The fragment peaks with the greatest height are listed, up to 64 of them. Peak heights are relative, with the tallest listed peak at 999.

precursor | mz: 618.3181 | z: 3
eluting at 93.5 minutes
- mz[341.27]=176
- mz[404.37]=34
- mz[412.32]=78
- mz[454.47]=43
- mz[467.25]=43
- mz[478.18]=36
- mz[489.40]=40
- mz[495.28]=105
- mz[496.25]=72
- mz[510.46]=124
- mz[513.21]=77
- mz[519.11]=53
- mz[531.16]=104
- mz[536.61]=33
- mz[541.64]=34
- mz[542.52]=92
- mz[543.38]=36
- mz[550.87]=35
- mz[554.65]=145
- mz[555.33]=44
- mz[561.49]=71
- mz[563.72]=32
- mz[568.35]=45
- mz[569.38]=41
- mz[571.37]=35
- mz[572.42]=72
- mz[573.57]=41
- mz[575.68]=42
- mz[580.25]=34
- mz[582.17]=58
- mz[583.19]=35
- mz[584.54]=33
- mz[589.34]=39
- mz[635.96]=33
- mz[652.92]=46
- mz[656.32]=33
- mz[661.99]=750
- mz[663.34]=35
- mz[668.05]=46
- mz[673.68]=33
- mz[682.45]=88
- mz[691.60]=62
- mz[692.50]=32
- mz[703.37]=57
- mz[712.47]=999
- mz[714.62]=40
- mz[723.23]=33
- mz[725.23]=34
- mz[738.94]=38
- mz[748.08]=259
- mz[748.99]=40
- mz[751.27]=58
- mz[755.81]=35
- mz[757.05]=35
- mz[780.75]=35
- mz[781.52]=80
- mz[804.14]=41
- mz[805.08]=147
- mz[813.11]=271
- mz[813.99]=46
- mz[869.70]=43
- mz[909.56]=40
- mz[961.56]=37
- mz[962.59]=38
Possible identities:
1) EDNATLTAQQVIDHVAK (high, 99%)
Elemental formula: C78H129N23O29
Mass error: -0.1 ppm
Explained intensity: 49%
Cleavages seen: 8 of 16
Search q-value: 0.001
Order not shown by the fragments: E1-D2, L6-T7, A8-Q9, I12-K17
Fragment matches: 510.46 is y9-18(2+), 531.16 is b5, 554.65 is y10(2+), 661.99 is y12(2+), 682.45 is y6, 712.47 is y13(2+), 748.08 is y14(2+), 781.52 is y7, 805.08 is y15(2+), 909.56 is y8

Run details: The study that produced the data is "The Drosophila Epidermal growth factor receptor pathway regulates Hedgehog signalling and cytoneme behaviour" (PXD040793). The sample was prepared from Drosophila melanogaster. Experimental condition: material: whole larvae; genotype: act-Gal4, Gal80ts > UAS-Ihog-RFP; treatment: RFP-Trap pull-down of Ihog-RFP; time: 18 h transgene expression; extract: RFP-Trap immunoprecipitate. The protease here was trypsin. The measurements used LTQ Orbitrap Velos as the mass spectrometer and CID for fragmentation. Fragment tolerance: 0.5 m/z.